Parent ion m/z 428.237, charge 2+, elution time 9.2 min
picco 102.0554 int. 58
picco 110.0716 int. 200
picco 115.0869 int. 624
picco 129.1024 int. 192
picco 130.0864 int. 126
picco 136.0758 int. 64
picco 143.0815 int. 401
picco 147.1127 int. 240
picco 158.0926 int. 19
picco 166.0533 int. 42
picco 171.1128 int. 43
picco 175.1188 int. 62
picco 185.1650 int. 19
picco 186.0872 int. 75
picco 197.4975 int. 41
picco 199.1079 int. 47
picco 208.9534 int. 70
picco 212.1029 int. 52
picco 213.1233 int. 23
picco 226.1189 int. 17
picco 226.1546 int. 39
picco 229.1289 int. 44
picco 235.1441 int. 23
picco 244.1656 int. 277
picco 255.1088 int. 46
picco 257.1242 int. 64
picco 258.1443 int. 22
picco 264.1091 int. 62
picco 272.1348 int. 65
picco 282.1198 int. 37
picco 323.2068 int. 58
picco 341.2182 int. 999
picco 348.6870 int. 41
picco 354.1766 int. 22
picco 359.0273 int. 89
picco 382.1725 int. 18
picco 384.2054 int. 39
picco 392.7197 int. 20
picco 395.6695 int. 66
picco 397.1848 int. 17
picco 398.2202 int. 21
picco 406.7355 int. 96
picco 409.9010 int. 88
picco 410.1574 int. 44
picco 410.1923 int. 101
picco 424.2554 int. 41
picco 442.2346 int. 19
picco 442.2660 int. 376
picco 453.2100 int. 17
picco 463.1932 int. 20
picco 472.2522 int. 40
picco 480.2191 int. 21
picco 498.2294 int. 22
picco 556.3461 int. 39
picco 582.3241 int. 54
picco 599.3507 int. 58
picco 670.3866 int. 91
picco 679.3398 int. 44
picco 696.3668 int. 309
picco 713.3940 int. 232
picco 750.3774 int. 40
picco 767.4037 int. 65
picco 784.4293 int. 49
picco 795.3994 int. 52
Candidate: AANR[Deamidated]TPPK
Posterior probability: 0.99
Theoretical neutral mass: 854.4610 Da
Neutral mass: 854.459 Da
Peak annotations:
115.0869,a2
129.1024,y1-H2O
130.0864,y1-NH3
143.0815,b2
147.1127,y1
158.0926,AN-CO internal
171.1128,TP-CO internal
186.0872,AN internal
199.1079,TP internal
213.1233,y4-NH3 2+
226.1546,y2-H2O
229.1289,a3
244.1656,y2
257.1242,b3
272.1348,NR[Deamidated] internal
323.2068,y3-H2O
341.2182,y3
348.6870,y6-NH3 2+
384.2054,y7-NH3 2+
392.7197,y7 2+
397.1848,b4-NH3
424.2554,y4-H2O
442.2660,y4
498.2294,b5-NH3
582.3241,y5-NH3
599.3507,y5
696.3668,y6-NH3
713.3940,y6
767.4037,y7-NH3
784.4293,y7

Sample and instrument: This one is from Homo sapiens. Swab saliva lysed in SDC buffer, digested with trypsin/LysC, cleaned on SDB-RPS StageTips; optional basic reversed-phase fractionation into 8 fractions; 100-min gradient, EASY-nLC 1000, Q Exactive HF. Experimental condition: material: saliva; clinical group: healthy; fraction: 5. Protease used: trypsin. Which fragmentation method? HCD.